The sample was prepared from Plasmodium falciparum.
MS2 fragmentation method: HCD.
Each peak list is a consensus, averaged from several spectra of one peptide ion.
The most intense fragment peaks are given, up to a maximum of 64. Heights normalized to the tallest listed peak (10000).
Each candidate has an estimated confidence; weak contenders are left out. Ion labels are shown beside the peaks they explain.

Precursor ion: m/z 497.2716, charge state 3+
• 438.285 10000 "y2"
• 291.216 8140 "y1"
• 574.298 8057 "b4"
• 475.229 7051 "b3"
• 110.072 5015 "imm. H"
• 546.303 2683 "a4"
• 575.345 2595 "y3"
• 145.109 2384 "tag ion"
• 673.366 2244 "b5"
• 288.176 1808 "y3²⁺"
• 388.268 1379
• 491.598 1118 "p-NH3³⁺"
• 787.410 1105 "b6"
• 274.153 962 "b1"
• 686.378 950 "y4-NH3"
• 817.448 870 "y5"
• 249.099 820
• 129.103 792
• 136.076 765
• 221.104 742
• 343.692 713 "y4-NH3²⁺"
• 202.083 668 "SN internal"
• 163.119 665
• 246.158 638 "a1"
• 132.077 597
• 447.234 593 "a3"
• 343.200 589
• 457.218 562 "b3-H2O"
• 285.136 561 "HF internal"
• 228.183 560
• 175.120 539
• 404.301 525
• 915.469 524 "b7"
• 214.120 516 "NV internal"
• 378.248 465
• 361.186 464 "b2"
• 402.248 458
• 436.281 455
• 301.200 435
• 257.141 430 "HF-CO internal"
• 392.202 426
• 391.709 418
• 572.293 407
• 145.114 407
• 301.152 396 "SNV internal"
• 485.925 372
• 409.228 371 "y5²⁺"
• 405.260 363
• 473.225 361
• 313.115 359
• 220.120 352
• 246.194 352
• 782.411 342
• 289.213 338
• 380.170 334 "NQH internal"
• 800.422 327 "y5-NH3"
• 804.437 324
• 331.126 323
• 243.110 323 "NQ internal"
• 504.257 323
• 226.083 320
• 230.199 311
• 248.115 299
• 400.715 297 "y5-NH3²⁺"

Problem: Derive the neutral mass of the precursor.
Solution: Result 1488.793 Da; calc: (m/z − 1.00728) × 3.

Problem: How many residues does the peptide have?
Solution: 10 residues in total.

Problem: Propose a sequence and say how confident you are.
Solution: [+144.1021]-ESNVVNQHFK[+144.1021] [99%]

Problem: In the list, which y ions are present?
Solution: y1, y2, y3 and y5.

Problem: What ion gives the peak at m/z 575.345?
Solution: m/z 575.345 represents y3, namely the last 3 residues (HFK), charge 1+.

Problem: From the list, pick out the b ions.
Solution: b1, b2, b3, b4, b5, b6 and b7.